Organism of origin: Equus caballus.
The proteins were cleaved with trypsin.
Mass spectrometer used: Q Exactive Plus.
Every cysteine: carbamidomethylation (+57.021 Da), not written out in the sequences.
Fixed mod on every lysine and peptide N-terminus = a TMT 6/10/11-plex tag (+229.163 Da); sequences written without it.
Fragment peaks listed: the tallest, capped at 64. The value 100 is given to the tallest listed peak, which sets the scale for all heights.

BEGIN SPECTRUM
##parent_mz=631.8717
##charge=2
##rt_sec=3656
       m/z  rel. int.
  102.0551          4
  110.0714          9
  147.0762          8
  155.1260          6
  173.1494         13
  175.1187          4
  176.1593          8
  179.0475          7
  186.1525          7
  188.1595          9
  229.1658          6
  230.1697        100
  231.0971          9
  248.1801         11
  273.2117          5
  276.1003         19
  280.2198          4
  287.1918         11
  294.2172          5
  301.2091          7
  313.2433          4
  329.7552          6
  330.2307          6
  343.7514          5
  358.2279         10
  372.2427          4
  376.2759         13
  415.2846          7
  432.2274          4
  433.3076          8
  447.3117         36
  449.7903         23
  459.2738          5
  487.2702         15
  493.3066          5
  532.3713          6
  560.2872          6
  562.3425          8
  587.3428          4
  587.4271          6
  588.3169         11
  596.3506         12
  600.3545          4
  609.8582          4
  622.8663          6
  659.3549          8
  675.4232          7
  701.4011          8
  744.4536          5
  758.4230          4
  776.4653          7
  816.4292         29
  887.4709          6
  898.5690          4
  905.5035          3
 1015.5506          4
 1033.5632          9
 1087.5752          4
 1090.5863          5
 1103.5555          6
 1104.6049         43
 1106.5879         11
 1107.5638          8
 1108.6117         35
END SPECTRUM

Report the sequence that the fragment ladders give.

For the precursor at m/z 631.8717 in charge state 2+, the neutral mass is 1261.729 Da.

y ladder, starting at 19.018 for water plus a proton, read from the C-terminus:
y2 447.3117: +428.2939 = possibly A + K(+229.16) (order not shown)
y3 562.3425: +115.0308 = D
y4 675.4232: +113.0807 = L/I
y5 776.4653: +101.0421 = T
y6 905.5035: +129.0382 = E
Last y ion to whole peptide (MH+): 357.23 = possibly Q, or A + G, after taking off the terminal +229.16 (order not shown)

The b-ion series, read from the N-terminus, with a start of 1.007 (one proton):
b1 287.1918: +286.1845 = G with the terminal +229.16
b2 358.2279: +71.0361 = A
b3 487.2702: +129.0423 = E
b4 588.3169: +101.0467 = T
b5 701.4011: +113.0842 = L/I
b6 816.4292: +115.0281 = D
From the final b ion to the full peptide (MH+, water subtracted): 428.30 = possibly A + K(+229.16) (order not shown)

The steps fix GAETLD{428.2939}, where a mass stands for residues that they leave open. L stands for leucine or isoleucine, which have the same mass.

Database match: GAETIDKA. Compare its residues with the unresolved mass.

The gap of 428.2939 is K(tmt)A, calculated 428.295.
Its calculated mass is 1261.728 Da, and the precursor gives 1261.729.

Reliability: confident
Identified fragments:
447.3117: y2
562.3425: y3
675.4232: y4
776.4653: y5
905.5035: y6
287.1918: b1
358.2279: b2
487.2702: b3
588.3169: b4
701.4011: b5
816.4292: b6
587.3428: b7++
330.2307: a2
459.2738: a3
622.8663: prec-H2O++
102.0551: immonium E
230.1697: cleaved tag